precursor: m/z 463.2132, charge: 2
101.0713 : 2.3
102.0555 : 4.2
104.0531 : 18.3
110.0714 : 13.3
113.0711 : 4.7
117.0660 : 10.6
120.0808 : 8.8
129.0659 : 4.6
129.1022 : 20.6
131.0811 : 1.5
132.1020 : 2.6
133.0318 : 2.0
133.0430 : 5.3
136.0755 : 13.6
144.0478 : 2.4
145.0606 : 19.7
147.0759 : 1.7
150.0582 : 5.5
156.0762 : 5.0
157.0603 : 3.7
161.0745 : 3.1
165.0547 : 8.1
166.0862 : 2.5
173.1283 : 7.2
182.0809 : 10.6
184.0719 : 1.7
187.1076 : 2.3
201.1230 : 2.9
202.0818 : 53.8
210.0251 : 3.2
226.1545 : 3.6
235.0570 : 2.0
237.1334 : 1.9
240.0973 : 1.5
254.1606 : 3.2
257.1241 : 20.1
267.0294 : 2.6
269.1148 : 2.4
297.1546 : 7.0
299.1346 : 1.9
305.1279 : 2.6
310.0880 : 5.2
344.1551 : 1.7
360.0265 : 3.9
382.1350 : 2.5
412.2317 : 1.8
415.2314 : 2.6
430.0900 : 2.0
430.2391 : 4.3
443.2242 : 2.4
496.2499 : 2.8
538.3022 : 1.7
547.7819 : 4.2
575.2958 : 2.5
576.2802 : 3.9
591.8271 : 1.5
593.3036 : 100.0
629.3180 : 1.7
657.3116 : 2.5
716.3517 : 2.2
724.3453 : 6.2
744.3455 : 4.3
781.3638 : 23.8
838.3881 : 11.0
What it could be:
* SGGMPRASY, probability 99%
Mods: none; Error: -0.5 ppm; Matched intensity: 62%; Bonds covered: 7 of 8; Organism: Homo sapiens; Neutral mass: 924.412 Da; Residues the ladder does not order: R6-A7
Marked peaks: {"104.05": "imm M", "117.07": "a2", "136.08": "imm Y", "145.06": "b2", "182.08": "y1", "184.07": "b3-H2O", "202.08": "b3", "254.16": "int(PR)", "269.11": "y2", "297.15": "y5++", "412.23": "int(PRAS)", "496.25": "y4", "575.30": "y5-H2O", "576.28": "y5-NH3", "593.30": "y5", "629.32": "a7", "657.31": "b7", "716.35": "a8", "724.35": "y6", "744.35": "b8", "781.36": "y7", "838.39": "y8"}

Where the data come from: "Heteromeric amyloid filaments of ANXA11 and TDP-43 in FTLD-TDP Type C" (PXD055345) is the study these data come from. The origin of the sample is Homo sapiens. Experimental condition: material: prefrontal cortex, sarkosyl-insoluble filament extract; clinical group: FTLD-TDP type C; extract: sarkosyl-insoluble, chymotrypsin digest; fraction: 1. The proteins were cleaved with chymotrypsin. Acquired on Q Exactive Plus with HCD.